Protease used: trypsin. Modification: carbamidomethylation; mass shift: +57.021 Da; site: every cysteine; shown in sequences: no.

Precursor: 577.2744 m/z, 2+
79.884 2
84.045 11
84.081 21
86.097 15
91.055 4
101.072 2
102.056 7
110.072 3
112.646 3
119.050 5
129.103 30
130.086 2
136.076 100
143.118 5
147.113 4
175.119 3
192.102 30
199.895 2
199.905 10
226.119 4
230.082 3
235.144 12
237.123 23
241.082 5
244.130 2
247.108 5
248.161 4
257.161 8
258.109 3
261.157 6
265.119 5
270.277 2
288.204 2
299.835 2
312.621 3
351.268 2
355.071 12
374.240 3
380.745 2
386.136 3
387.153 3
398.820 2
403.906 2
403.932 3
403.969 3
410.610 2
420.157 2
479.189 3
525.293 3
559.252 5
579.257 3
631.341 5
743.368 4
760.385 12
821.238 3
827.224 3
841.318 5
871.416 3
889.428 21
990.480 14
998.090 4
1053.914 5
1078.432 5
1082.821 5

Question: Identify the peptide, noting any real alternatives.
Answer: YTEEEQLNK [confident, 99%]

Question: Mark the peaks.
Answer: 84.045 immonium E-H2O, 84.081 immonium K-NH3, 86.097 immonium L/I, 101.072 immonium Q, 102.056 immonium E, 129.103 y1-H2O, 130.086 y1-NH3, 136.076 immonium Y, 147.113 y1, 237.123 a2, 244.130 y2-NH3, 247.108 b2-H2O, 258.109 internal-EQ, 261.157 y2, 265.119 b2, 374.240 y3, 387.153 internal-EEQ, 631.341 y5, 760.385 y6, 871.416 y7-H2O, 889.428 y7, 990.480 y8

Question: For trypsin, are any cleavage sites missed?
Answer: There are none.

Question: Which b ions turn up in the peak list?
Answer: b2.

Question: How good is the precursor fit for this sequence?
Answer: Since the calculated m/z is 577.2722, the error works out to +3.8 ppm.

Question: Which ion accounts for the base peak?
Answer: m/z 136.076 = immonium Y; the immonium ion of tyrosine.